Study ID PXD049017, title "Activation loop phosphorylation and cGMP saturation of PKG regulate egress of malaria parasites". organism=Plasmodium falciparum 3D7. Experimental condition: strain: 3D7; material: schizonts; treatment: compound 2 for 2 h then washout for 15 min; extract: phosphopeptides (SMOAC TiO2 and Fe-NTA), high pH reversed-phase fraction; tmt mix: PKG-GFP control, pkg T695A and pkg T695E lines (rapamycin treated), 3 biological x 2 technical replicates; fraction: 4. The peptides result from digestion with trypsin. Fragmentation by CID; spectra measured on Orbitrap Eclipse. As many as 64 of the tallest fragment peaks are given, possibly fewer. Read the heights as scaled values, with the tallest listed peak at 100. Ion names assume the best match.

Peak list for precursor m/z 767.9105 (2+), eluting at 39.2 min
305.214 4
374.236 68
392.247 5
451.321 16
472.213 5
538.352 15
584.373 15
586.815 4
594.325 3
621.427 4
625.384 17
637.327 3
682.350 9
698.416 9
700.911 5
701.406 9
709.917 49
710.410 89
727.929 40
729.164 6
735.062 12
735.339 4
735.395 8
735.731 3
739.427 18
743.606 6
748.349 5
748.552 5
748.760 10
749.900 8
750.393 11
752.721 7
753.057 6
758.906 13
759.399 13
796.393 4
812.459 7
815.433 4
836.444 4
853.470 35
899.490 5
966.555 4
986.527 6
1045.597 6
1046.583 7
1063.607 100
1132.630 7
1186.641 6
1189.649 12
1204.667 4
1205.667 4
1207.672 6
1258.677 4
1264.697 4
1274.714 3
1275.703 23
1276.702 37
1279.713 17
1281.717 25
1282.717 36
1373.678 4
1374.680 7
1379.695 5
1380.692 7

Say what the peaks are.
305.214 = cleaved tag; 451.321 = y1; 472.213 = b1; 538.352 = y2; 584.373 = b3-H3PO4; 625.384 = y3; 682.350 = b3; 698.416 = b4-H3PO4; 739.427 = y4; 758.906 = precursor-H2O(2+); 759.399 = precursor-NH3(2+); 796.393 = b4; 812.459 = b5-H3PO4; 836.444 = y5-NH3; 853.470 = y5; 899.490 = b6-H3PO4; 966.555 = y6; 986.527 = b7-H3PO4; 1045.597 = y7-H2O; 1046.583 = y7-NH3; 1063.607 = y7

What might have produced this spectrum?
(tmtpro)-S(ph)PINNSSK(tmtpro) - 99%

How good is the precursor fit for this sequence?
m/z (calc) = 767.9097; error = +1.0 ppm.

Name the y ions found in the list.
y1, y2, y3, y4, y5, y6 and y7.